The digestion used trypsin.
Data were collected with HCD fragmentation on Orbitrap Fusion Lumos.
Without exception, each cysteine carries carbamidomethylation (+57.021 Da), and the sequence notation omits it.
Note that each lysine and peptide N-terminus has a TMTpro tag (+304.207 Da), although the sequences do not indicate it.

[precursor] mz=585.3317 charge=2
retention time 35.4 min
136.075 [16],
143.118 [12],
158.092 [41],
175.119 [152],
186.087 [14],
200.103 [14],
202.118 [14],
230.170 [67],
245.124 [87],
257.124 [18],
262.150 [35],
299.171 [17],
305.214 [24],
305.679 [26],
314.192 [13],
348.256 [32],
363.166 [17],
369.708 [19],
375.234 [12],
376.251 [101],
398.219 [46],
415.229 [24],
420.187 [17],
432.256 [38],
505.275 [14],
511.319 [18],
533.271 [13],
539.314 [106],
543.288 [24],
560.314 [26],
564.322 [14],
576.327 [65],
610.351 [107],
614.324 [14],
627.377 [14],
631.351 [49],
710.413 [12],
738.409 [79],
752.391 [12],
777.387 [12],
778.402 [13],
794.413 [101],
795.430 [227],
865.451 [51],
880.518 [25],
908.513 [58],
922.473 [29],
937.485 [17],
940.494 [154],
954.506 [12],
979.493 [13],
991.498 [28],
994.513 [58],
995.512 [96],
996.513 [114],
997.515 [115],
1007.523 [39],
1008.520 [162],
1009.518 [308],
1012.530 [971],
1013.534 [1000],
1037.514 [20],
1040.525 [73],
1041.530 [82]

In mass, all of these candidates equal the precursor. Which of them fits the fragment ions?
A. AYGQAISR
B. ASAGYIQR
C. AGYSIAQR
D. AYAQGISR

D fits best. b and y ions matched to peaks: 9 for A, 3 for B, 3 for C and 13 for D.

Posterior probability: 0.99
Explained peaks: 795.430 is b5+ | 175.119 is y1+ | 610.351 is b3+ | 539.314 is b2+ | 794.413 is y7+ | 376.251 is b1+ | 245.124 is y2-NH3+ | 738.409 is b4+ | 576.327 is parent-H2O++ | 908.513 is b6+ | 631.351 is y6+ | 158.092 is y1-NH3+ | 432.256 is y4+ | 262.150 is y2+ | 348.256 is a1+ | 560.314 is y5+ | 880.518 is a6+ | 543.288 is y5-NH3+ | 305.214 is tag ion | 415.229 is y4-NH3+ | 511.319 is a2+ | 257.124 is int. AQG | 420.187 is int. YAQG | 299.171 is int. QGI | 363.166 is int. YAQ | 136.075 is immonium Y | 614.324 is y6-NH3+ | 778.402 is b5-NH3+ | 710.413 is a4+ | 777.387 is y7-NH3+ | 375.234 is y3+